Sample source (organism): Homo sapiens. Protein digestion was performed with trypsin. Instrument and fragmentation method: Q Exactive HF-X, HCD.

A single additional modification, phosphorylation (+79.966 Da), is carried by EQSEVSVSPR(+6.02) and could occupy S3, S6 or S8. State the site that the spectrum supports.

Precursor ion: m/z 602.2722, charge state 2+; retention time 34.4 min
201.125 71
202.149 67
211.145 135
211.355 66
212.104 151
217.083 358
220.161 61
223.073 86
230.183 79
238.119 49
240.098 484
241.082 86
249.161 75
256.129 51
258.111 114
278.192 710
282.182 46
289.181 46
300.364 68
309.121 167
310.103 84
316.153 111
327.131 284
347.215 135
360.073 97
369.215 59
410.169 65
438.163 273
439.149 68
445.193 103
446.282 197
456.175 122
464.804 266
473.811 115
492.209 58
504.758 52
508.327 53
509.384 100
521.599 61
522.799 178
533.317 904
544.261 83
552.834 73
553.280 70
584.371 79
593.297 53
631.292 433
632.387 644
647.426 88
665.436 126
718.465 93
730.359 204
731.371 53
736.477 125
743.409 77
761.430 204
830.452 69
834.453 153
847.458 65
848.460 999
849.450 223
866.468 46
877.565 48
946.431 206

Modification site S8, peptide EQSEVSVS(+79.97)PR(+6.02). It is S8, and not S6, that fits y3 at 445.193 and y4 at 544.261. The evidence from y5^2 at 316.153, y5 at 631.292 and y6 at 730.359 fits S8 and not S3.

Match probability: 0.99
Matched peaks: 848.460 y8-H3PO4; 533.317 y5-H3PO4; 278.192 y2; 632.387 y6-H3PO4; 240.098 b2-H2O; 631.292 y5; 217.083 SE internal; 327.131 b3-H2O; 946.431 y8; 730.359 y6; 761.430 y7-H3PO4; 446.282 y4-H3PO4; 347.215 y3-H3PO4; 456.175 b4-H2O; 258.111 b2; 316.153 y5^2; 445.193 y3; 241.082 b2-NH3; 544.261 y4; 553.280 prec-H3PO4^2